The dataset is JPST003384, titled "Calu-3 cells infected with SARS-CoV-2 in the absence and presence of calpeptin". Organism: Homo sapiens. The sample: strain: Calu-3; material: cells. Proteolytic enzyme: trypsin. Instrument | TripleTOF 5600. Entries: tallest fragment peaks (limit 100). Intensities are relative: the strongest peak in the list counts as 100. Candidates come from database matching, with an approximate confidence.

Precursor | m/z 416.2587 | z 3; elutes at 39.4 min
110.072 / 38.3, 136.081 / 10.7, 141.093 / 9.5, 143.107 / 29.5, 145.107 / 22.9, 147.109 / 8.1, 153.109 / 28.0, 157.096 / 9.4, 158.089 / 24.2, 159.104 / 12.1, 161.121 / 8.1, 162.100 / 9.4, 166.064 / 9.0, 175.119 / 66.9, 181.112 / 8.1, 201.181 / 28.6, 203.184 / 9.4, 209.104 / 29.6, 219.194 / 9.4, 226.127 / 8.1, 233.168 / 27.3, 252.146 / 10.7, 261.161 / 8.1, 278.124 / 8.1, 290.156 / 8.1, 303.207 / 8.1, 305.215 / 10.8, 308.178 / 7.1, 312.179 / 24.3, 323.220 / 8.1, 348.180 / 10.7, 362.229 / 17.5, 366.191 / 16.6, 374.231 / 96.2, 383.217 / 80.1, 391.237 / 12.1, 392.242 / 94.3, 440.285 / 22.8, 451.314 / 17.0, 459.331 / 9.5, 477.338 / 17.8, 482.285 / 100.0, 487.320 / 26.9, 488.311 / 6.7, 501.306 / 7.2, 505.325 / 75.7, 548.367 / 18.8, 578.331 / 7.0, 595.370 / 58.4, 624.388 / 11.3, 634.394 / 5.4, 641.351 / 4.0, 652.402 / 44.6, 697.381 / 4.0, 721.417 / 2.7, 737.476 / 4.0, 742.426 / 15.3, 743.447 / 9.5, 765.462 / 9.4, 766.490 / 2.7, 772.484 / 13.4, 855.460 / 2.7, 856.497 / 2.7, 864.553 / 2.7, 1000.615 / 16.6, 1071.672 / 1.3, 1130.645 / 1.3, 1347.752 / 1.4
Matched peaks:
  175.12 y1 +R
  312.18 y2 +H
  383.22 y3 +A
  482.29 y4 +V
  595.37 y5 +L
  392.24 b1 +(+304.21)-S
  505.33 b2 +I
  652.40 b3 +F
  864.55 b5 +LV
  366.19 y3-NH3
  487.32 b2-H2O
  634.39 b3-H2O
  477.34 a2
  209.10 internal AH
  233.17 internal IF-CO
  261.16 internal IF
  110.07 immonium H
  305.22 whole tag
Best candidate: (+304.21)-SIFLVAHR, confident
Modified residues: an iTRAQ 8-plex tag on the N-terminus
Mass error: +3.4 ppm
Bond coverage: 7 of 7
Protein's organism: Homo sapiens
Residues the ladder does not order: none